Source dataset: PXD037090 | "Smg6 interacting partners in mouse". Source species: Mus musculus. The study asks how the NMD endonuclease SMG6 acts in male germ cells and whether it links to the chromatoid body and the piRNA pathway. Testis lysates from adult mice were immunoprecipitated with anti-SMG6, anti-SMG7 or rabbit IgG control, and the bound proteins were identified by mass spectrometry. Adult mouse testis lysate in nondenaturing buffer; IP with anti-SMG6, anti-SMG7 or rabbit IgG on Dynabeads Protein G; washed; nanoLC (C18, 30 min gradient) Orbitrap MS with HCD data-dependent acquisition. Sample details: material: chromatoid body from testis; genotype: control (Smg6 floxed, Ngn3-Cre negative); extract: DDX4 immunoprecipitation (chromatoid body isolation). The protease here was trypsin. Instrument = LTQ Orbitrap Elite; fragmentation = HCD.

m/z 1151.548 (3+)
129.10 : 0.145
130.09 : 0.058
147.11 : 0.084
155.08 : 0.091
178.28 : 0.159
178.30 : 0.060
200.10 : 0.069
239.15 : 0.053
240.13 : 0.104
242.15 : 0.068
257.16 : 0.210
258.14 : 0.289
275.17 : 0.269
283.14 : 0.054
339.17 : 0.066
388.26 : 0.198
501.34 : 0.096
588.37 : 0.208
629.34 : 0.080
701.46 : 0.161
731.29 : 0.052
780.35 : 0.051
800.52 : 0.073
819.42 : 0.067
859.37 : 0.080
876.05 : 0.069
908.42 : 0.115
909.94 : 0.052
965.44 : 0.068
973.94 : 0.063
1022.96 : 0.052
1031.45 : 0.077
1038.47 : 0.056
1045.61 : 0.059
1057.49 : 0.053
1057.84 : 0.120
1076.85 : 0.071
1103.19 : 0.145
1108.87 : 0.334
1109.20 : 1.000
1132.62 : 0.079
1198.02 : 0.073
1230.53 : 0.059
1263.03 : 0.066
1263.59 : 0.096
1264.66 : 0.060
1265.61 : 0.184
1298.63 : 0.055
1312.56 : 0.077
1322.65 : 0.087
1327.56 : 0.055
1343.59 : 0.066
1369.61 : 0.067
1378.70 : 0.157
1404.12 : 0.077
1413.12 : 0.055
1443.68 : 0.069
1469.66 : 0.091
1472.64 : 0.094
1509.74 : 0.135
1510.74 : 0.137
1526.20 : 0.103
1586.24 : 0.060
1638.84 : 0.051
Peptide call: GAPGPSTC[+57.0215]MKENQLESQKMDMSNMVLSLIQK (strong)
Intensity explained: 53%; Cleavages seen: 14 of 30; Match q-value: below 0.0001; Measured neutral mass: 3451.622 Da
Assignments: 129.10 is y1-H2O, 130.09 is y1-NH3, 147.11 is y1, 257.16 is y2-H2O, 258.14 is y2-NH3, 275.17 is y2, 283.14 is b4, 339.17 is int. PGPS, 388.26 is y3, 501.34 is y4, 588.37 is y5, 701.46 is y6, 800.52 is y7, 819.42 is y14++, 1045.61 is y9, 1108.87 is y29+++, 1109.20 is y29+++ iso1, 1230.53 is b12, 1378.70 is y12, 1509.74 is y13, 1510.74 is y13 iso1